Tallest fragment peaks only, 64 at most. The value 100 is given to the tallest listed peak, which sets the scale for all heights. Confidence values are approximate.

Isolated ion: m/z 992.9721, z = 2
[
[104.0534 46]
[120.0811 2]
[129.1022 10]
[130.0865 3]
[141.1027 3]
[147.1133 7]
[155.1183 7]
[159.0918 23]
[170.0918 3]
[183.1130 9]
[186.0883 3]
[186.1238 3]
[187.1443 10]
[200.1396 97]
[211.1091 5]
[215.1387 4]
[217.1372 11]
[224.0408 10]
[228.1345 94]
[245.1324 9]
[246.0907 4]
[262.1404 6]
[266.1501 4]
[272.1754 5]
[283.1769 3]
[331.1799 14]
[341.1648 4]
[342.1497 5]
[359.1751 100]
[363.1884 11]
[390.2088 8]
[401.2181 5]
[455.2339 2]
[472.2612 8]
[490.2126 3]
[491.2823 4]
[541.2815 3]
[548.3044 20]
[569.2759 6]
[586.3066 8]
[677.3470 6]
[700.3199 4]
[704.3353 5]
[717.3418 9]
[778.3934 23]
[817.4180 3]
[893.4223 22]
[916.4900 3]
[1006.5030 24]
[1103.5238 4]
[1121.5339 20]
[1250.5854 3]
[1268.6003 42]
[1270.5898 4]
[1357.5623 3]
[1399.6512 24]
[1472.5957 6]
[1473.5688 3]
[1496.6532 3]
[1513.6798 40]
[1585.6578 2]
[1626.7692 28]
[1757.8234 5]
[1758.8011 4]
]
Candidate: NLMLNMFDIDTEGKTDK
Confidence: 0.99
Mods: none | Molecular formula: C84H137N21O30S2 | Precursor error: +0.7 ppm | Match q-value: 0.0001 | Species: Bacillus subtilis | Observed mass: 1983.930 Da
Marked peaks: {"147.1133": "y1", "262.1404": "y2", "363.1884": "y3", "491.2823": "y4", "548.3044": "y5", "677.3470": "y6", "778.3934": "y7", "893.4223": "y8", "1006.5030": "y9", "1121.5339": "y10", "1268.6003": "y11", "1399.6512": "y12", "700.3199": "y12++", "1513.6798": "y13", "1626.7692": "y14", "1757.8234": "y15", "228.1345": "b2", "359.1751": "b3", "472.2612": "b4", "586.3066": "b5", "717.3418": "b6", "129.1022": "y1-H2O", "130.0865": "y1-NH3", "1103.5238": "y10-H2O", "1250.5854": "y11-H2O", "1496.6532": "y13-NH3", "211.1091": "b2-NH3", "341.1648": "b3-H2O", "342.1497": "b3-NH3", "455.2339": "b4-NH3", "569.2759": "b5-NH3", "200.1396": "a2", "331.1799": "a3", "186.1238": "int. GK", "217.1372": "int. LM-CO", "245.1324": "int. LM", "246.0907": "int. NM", "490.2126": "int. MLNM", "104.0534": "imm(M)", "120.0811": "imm(F)"}

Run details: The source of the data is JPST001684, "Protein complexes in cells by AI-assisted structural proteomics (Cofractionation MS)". Sample organism: Bacillus subtilis subsp. subtilis str. 168. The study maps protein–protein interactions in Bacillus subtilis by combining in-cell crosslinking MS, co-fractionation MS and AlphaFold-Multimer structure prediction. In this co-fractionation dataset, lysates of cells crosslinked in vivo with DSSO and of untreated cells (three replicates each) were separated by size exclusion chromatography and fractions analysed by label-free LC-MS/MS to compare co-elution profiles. enzyme=trypsin. The instrument in this experiment was Q Exactive.